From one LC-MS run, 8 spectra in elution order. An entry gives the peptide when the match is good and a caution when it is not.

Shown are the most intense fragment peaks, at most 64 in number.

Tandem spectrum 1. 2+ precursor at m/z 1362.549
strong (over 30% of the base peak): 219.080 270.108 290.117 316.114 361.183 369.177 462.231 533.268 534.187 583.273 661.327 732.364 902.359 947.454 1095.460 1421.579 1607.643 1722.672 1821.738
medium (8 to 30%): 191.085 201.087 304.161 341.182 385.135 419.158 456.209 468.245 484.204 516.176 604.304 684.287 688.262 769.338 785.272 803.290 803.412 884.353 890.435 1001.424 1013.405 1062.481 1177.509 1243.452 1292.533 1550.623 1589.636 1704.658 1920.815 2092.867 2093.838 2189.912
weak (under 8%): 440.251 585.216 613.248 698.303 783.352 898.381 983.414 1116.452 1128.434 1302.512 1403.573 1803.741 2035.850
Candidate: SMAEDPGDVVDGEEDDDGSAAGAATGER selected as M+1, near certain
Modified residues: none
Molecular formula: C105H163N31O52S
Calculated monoisotopic mass: 2722.0784 Da
Bond coverage: 24 of 27
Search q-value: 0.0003
Order not fixed by the main ion series: S1-M2, S19-A20, E27-R28
Fragment matches:
191.09 → a2
201.09 → internal-AE
219.08 → b2
270.11 → internal-DPG
290.12 → b3
304.16 → y2
316.11 → internal-AED
361.18 → y3
369.18 → internal-PGDV
385.14 → internal-DPGD
419.16 → b4
462.23 → y4
468.25 → internal-PGDVV
516.18 → b5-H2O
533.27 → y5
534.19 → b5
583.27 → internal-PGDVVD
604.30 → y6
661.33 → y7
688.26 → b7
732.36 → y8
785.27 → b8-H2O
803.29 → b8
884.35 → b9-H2O
890.44 → y10
902.36 → b9
947.45 → y11
983.41 → b10-H2O
1001.42 → b10
1062.48 → y12
1095.46 → y23++
1116.45 → b11
1177.51 → y13
1292.53 → y14
1302.51 → b13
1403.57 → y15-H2O
1421.58 → y15
1550.62 → y16
1589.64 → y17-H2O
1607.64 → y17
1704.66 → y18-H2O
1722.67 → y18
1803.74 → y19-H2O
1821.74 → y19
1920.82 → y20
2035.85 → y21
2092.87 → y22
2189.91 → y23

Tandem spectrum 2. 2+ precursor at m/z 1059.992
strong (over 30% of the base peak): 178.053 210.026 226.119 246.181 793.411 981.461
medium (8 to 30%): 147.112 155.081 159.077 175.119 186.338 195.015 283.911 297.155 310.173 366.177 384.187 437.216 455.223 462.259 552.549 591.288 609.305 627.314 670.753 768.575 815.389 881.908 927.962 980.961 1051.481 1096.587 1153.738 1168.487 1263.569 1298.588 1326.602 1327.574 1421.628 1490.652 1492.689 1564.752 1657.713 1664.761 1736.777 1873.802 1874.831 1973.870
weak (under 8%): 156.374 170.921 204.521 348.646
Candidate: not identified

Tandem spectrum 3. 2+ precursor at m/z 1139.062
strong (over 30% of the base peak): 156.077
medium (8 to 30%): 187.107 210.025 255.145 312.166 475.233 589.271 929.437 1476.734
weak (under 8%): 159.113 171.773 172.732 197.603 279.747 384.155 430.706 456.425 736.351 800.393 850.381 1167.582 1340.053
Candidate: SVFDTLHEKQLQNFNYGVH selected as M+1, near certain
Modified residues: none
Molecular formula: C103H150N28O31
Calculated monoisotopic mass: 2275.1022 Da
Bond coverage: 10 of 18
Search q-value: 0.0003
Order not fixed by the main ion series: S1-V2, F3-H7, K9-Q12
Fragment matches:
156.08 → y1
159.11 → a2
187.11 → b2
255.15 → y2
312.17 → y3
475.23 → y4
589.27 → y5
736.35 → y6
800.39 → b7
850.38 → y7
929.44 → b8
1167.58 → b10-H2O
1476.73 → y12

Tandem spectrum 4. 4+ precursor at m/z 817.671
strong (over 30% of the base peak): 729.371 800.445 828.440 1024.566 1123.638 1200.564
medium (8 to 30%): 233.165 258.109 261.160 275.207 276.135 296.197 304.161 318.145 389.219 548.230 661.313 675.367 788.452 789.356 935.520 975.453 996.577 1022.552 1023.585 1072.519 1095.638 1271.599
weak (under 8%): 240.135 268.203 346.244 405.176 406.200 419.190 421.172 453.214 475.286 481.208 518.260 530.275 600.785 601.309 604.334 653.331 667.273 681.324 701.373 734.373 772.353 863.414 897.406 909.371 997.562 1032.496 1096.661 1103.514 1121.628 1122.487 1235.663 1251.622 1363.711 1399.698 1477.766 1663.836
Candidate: RIMEAAGVPVVPGYYGENQNVSFLAEEAKK selected as M+1, near certain
Modified residues: none
Molecular formula: C146H228N38O45S
Calculated monoisotopic mass: 3265.6441 Da
Bond coverage: 19 of 29
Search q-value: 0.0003
Order not fixed by the main ion series: R1-E4, A6-G7, P9-V10, P12-Y15, G16-E17
Fragment matches:
233.17 → internal-FL-CO
261.16 → internal-FL
275.21 → y2
296.20 → internal-VPV
318.15 → internal-PGY
346.24 → y3
475.29 → y4
481.21 → internal-PGYY
530.28 → b4
601.31 → b5
604.33 → y5
667.27 → internal-PGYYGE
675.37 → y6
701.37 → a7
729.37 → b7
788.45 → y7
800.45 → a8
828.44 → b8
935.52 → y8
1022.55 → y9
1024.57 → b10
1072.52 → y19++
1095.64 → a11
1121.63 → y10
1123.64 → b11
1235.66 → y11
1363.71 → y12
1477.77 → y13
1663.84 → y15

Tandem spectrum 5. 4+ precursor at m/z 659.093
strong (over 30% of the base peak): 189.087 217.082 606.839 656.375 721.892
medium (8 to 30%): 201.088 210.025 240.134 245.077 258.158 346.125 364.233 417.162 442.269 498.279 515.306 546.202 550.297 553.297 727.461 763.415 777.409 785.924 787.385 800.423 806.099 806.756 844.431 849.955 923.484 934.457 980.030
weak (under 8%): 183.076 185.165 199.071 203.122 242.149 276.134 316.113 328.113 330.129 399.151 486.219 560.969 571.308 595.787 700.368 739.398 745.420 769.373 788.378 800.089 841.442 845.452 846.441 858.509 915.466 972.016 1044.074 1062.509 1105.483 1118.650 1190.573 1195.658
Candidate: TDEAEKLFQQMVLQEDLVPSRR selected as M+1, near certain
Modified residues: none
Molecular formula: C113H186N32O38S
Calculated monoisotopic mass: 2631.3327 Da
Bond coverage: 15 of 21
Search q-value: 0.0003
Order not fixed by the main ion series: Q14-D16, L17-V18, P19-R22
Fragment matches:
183.08 → internal-EA-H2O
189.09 → a2
199.07 → b2-H2O
201.09 → internal-EA
217.08 → b2
242.15 → internal-LQ
245.08 → internal-DE
258.16 → y4++
276.13 → internal-FQ
316.11 → internal-DEA
328.11 → b3-H2O
330.13 → internal-EAE
346.13 → b3
364.23 → y6++
399.15 → b4-H2O
417.16 → b4
442.27 → internal-AEKL
486.22 → internal-LQED
498.28 → y4-NH3
515.31 → y4
546.20 → b5
550.30 → y9++
595.79 → b10++
606.84 → y10++
656.38 → y11++
721.89 → y12++
727.46 → y6
739.40 → y18+++
769.37 → b7-H2O
777.41 → y13-NH3++
785.92 → y13++
787.39 → b7
806.10 → y20+++
841.44 → y14-NH3++
844.43 → y21+++
849.96 → y14++
923.48 → y15++
934.46 → b8
980.03 → y16++
1044.07 → y17++
1062.51 → b9
1190.57 → b10
1195.66 → y10-NH3

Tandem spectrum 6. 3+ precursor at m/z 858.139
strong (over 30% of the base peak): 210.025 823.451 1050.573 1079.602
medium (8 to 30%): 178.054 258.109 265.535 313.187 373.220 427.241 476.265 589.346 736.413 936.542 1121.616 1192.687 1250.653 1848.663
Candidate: TPPRIPFGAAALQEANLSFLGLMR selected as M+2, very likely
Modified residues: none
Molecular formula: C117H188N32O31S
Calculated monoisotopic mass: 2569.3839 Da
Bond coverage: 10 of 23
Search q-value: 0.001
Order not fixed by the main ion series: T1-A11, G21-R24
Fragment matches:
258.11 → internal-QE
313.19 → internal-ALQ
476.27 → y4
589.35 → y5
736.41 → y6
823.45 → y7
936.54 → y8
1050.57 → y9
1079.60 → b11
1121.62 → y10
1192.69 → b12
1250.65 → y11

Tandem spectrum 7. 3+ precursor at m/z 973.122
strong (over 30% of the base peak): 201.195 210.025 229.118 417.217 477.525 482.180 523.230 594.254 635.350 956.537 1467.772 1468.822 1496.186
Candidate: IDSFMLDDDSYFPEWVHALPYSIR selected as M+1, toss-up
Fragment matches:
229.12 → b2
594.25 → b5
635.35 → y5
956.54 → y8
1467.77 → y12

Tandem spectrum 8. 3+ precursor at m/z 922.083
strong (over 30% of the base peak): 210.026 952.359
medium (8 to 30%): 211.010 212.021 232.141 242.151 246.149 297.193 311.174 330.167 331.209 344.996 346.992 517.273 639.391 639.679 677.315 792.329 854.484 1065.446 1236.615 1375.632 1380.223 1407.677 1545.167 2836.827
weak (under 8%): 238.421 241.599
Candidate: RIGALQSQMGSYDYQLC(cam)DC(cam)ADVGR selected as M+1, very likely
Modified residues: carbamidomethylation on C17 and carbamidomethylation on C19
Molecular formula: C113H179N35O40S3
Calculated monoisotopic mass: 2762.2211 Da
Bond coverage: 9 of 23
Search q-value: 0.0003
Order not fixed by the main ion series: R1-Q6, S7-Q8, M9-D13, Y14-Q15, D18-C19, A20-D21, G23-R24
Fragment matches:
232.14 → y2
242.15 → internal-IGA
331.21 → y3
517.27 → y5
639.39 → b6
792.33 → y7
854.48 → b8
952.36 → y8
1065.45 → y9
1407.68 → b13

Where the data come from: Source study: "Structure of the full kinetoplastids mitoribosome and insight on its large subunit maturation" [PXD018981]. Species listed for the study: Leishmania tarentolae and Trypanosoma cruzi cruzi. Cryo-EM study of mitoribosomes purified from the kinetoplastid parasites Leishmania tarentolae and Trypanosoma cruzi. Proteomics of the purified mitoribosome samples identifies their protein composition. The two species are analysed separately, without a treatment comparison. The protein sample was treated with trypsin for digestion. Acquisition: HCD on Q Exactive.